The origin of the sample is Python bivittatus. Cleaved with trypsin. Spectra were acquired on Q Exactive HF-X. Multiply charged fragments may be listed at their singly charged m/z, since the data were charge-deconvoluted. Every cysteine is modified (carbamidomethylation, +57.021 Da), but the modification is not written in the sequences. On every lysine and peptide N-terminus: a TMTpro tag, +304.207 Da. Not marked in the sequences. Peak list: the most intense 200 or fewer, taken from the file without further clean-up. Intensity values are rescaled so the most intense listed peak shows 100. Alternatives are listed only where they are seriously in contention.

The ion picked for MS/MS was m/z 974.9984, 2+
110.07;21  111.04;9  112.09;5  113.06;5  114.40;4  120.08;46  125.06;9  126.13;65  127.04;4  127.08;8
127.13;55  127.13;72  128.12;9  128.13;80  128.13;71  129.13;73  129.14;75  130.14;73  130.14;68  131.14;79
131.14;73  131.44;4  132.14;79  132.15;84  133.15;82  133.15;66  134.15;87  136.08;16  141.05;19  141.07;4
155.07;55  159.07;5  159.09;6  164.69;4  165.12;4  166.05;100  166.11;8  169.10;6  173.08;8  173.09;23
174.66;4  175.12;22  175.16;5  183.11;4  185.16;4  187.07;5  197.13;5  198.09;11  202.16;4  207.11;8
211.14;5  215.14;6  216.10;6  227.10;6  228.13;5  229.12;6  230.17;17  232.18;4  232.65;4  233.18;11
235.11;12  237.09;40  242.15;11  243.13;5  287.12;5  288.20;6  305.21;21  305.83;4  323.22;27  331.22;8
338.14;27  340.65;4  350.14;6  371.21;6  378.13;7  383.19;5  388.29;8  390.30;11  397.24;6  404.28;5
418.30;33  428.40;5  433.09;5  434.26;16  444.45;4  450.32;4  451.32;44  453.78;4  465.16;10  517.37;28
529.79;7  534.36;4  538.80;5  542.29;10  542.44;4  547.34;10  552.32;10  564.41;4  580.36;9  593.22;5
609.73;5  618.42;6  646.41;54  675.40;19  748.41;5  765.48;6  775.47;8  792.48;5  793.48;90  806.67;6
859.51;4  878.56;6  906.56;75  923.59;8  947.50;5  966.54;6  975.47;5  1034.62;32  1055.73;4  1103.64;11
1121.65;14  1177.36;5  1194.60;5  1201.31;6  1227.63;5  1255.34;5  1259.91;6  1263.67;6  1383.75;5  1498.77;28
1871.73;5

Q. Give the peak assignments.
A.
- 120.08: immonium F
- 126.13: reporter
- 127.13: reporter
- 127.13: reporter
- 128.12: reporter
- 128.13: reporter
- 128.13: reporter
- 129.13: reporter
- 129.14: reporter
- 130.14: reporter
- 130.14: reporter
- 131.14: reporter
- 131.14: reporter
- 132.14: reporter
- 132.15: reporter
- 133.15: reporter
- 133.15: reporter
- 134.15: reporter
- 166.05: y1
- 173.09: y2-64
- 197.13: IT-18 internal
- 198.09: QS-18 internal
- 207.11: SF-28 internal
- 215.14: IT internal
- 216.10: QS internal
- 229.12: VE internal
- 235.11: SF internal
- 237.09: y2
- 242.15: LQ internal
- 305.21: tag ion
- 338.14: y3
- 350.14: SFD internal
- 378.13: FDD internal
- 390.30: a1
- 418.30: b1
- 465.16: SFDD internal
- 517.37: b2
- 618.42: a3
- 646.41: b3
- 765.48: a4
- 775.47: b4-18
- 793.48: b4
- 878.56: a5
- 906.56: b5
- 1034.62: b6
- 1103.64: b7-18
- 1121.65: b7
- 1383.75: b9
- 1498.77: b10

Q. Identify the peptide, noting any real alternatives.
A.
- IVEFLQSFDDITAM(ox) 99%

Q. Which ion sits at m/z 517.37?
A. m/z 517.37 represents b2, namely the first 2 residues (IV), charge 1+.

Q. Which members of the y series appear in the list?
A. y1, y2 and y3.

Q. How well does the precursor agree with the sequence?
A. The computed m/z is 974.9985; the error is therefore -0.1 ppm.